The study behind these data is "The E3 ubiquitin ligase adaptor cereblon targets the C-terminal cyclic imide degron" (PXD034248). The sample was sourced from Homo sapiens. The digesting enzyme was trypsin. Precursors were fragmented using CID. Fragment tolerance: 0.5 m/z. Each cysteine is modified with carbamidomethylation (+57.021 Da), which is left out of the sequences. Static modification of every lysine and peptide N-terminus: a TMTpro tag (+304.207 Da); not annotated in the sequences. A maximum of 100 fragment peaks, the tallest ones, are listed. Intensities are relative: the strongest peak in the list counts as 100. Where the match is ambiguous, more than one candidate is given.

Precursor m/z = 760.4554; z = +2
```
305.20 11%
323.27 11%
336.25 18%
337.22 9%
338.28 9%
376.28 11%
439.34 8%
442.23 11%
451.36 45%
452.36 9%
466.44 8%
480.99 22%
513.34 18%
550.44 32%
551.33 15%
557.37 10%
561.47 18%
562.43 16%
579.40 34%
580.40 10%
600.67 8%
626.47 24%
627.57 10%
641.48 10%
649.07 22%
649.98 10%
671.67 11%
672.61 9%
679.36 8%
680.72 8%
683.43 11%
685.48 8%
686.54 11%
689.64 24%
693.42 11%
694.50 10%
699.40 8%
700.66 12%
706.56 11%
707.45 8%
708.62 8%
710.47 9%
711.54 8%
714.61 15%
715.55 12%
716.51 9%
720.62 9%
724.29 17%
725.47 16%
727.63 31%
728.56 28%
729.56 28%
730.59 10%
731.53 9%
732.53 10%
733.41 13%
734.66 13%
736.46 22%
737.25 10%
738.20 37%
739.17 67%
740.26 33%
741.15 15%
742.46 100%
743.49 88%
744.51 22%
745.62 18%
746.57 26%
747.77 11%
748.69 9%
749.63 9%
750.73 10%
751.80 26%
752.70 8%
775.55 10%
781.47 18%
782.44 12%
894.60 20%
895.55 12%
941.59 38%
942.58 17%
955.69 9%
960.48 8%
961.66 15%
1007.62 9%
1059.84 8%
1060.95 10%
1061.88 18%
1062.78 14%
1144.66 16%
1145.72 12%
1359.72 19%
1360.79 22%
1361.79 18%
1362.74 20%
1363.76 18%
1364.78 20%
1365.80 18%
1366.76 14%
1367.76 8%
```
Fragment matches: b1 376.28, y1 451.36, y1+i 452.36, b2 513.34, y2 579.40, y2+i 580.40, b3 626.47, b3+i 627.57, y4 781.47, y4+i 782.44, y5 894.60, y5+i 895.55, b6 941.59, b6+i 942.58, y6 1007.62, y7 1144.66, y7+i 1145.72
Hits:
1. AHIISDQK 0.99
PTMs: only the fixed ones | Calculated monoisotopic mass: 1518.9015 Da | Precursor error: -3.5 ppm | Explained intensity: 18% | Backbone bonds with an ion: 6 of 7 | Precursor neutral mass: 1518.896 Da | Residues the ladder does not order: S5-D6